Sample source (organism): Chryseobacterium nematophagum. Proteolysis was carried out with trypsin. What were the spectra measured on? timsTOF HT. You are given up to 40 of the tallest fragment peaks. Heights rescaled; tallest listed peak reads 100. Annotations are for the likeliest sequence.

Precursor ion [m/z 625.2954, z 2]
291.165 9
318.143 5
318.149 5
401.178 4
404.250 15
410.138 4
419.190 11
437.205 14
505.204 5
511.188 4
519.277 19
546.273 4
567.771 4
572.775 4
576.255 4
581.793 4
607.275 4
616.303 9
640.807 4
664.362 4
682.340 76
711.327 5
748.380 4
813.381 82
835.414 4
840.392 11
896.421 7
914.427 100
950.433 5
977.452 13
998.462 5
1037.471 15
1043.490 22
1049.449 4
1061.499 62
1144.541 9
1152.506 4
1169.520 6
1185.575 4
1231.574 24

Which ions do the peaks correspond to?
{"291.165": "y3 +SGK", "404.250": "y4 +L", "519.277": "y5 +D", "682.340": "y6 +Y", "813.381": "y7 +M", "914.427": "y8 +T", "1061.499": "y9 +F", "437.205": "b4", "896.421": "y8-H2O", "1043.490": "y9-H2O", "1144.541": "y10-H2O", "572.775": "y10-H2O^2", "318.143": "b3-H2O", "419.190": "b4-H2O", "410.138": "int. MYD", "511.188": "int. TMYD"}

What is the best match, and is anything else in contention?
STFTMYDLSGK
ID confidence: confident, 99%

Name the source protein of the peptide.
T9SS C-terminal target domain-containing protein (D1632_13500, A0A3M7L785), residues 657 to 667 (shared; other genes: 1).